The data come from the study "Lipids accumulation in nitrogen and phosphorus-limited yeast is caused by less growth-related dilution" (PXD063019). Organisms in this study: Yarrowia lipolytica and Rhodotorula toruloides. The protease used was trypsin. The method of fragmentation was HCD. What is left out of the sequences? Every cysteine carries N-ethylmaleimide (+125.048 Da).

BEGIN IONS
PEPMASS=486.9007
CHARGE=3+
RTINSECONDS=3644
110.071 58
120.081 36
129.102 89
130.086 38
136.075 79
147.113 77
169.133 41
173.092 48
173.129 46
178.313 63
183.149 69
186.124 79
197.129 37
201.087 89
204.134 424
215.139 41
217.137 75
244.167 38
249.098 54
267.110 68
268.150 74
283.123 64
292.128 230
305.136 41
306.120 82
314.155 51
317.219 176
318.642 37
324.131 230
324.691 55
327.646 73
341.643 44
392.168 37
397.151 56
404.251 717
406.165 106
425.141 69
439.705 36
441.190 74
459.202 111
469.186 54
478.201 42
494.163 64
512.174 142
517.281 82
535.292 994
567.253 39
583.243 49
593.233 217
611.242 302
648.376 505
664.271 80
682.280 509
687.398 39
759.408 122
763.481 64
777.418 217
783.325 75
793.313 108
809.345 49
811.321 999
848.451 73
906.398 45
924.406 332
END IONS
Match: DGDHSVAELMSIGK
Confidence: 99%
Modifications: none
Formula: C60H99N17O23S
Calculated mass: 1457.6820 Da
Precursor mass error: -1.2 ppm
Backbone bonds with an ion: 10 of 13
Observed mass: 1457.680 Da
Stretches of unproven order: D1-H4
Interpreted peaks:
- y1, 147.113
- y2, 204.134
- y3, 317.219
- y4, 404.251
- y5, 535.292
- y5++, 268.150
- y6, 648.376
- y6++, 324.691
- y7, 777.418
- y8, 848.451
- b4, 425.141
- b5, 512.174
- b6, 611.242
- b7, 682.280
- b7++, 341.643
- b8, 811.321
- b8++, 406.165
- b9, 924.406
- y1-H2O, 129.102
- y1-NH3, 130.086
- y2-H2O, 186.124
- y5-H2O, 517.281
- y7-H2O, 759.408
- b5-H2O, 494.163
- b6-H2O, 593.233
- b7-H2O, 664.271
- b8-H2O, 793.313
- b9-H2O, 906.398
- a6, 583.243
- a8, 783.325
- internal AE-CO, 173.092
- internal AE, 201.087
- immonium H, 110.071